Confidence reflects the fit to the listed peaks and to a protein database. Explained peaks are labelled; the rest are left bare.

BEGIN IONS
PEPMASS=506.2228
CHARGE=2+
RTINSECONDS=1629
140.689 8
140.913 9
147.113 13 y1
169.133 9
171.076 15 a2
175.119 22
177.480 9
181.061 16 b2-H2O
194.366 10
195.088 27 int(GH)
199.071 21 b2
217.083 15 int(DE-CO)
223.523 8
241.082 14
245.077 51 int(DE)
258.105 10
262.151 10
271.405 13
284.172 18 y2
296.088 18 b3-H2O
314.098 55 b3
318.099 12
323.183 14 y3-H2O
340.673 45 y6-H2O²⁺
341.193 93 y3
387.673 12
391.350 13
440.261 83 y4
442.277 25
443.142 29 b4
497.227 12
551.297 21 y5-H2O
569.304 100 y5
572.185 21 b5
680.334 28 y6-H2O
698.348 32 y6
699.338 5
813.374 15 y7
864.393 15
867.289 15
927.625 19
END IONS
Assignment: (-17.03)-QSDEEVGHK - near certain, 99%
Mods: cyclisation to pyroglutamate on the N-terminus | Theoretical neutral mass: 1010.4305 Da | Explained intensity: 75% | Cleavages seen: 7 of 8 | Stretches of unproven order: Q1-S2

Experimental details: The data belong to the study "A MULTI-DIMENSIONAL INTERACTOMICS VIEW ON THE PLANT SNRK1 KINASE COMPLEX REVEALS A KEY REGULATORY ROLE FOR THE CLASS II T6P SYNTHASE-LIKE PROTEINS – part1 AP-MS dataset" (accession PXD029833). Sample from Arabidopsis thaliana. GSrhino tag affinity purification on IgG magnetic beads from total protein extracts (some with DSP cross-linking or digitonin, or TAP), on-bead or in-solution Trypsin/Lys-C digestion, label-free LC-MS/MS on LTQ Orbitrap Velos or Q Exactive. Enzyme used for proteolysis: trypsin.